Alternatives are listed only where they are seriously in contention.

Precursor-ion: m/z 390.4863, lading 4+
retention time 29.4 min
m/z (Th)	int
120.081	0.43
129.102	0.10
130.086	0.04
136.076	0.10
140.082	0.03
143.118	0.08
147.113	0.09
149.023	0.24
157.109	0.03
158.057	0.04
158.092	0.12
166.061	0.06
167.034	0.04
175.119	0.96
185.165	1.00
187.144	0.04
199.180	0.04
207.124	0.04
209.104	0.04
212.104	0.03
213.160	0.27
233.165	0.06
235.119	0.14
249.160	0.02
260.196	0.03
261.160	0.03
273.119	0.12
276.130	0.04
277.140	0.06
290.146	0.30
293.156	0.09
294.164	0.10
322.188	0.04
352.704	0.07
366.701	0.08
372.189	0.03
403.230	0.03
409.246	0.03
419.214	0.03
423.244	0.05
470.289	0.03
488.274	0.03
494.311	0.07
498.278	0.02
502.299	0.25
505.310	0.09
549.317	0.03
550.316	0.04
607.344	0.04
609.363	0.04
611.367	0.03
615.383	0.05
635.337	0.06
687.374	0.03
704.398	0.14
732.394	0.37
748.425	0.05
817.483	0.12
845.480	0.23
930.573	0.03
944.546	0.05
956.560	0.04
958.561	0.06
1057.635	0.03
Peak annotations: 175.119 is y1+ +R; 290.146 is y2+ +D; 502.299 is y4+ +LV; 615.383 is y5+ +L; 956.560 is y8+ +PPF; 213.160 is b2+ +VL; 944.546 is b8+; 1057.635 is b9+ +L; 157.109 is y1-H2O+; 158.092 is y1-NH3+; 273.119 is y2-NH3+; 372.189 is y3-NH3+; 185.165 is a2+; 207.124 is internal PH-CO; 233.165 is internal FL-CO; 235.119 is internal PH; 261.160 is internal FL; 488.274 is internal PHRP; 732.394 is internal PHRPPF; 120.081 is imm. F
What it could be:
1. VLPHRPPFLLVDR | 99%
PTMs: none; Molecular formula: C74H119N21O16; Monoisotopic mass: 1557.9144 Da; Error: +1.1 ppm; Matched intensity: 61%; Bond coverage: 6 of 12; Measured neutral mass: 1557.916 Da; Stretches of unproven order: V1-L2, P3-R5, P6-F8, L10-V11

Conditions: Cleaved with trypsin. Run on Q Exactive HF, fragmented with HCD.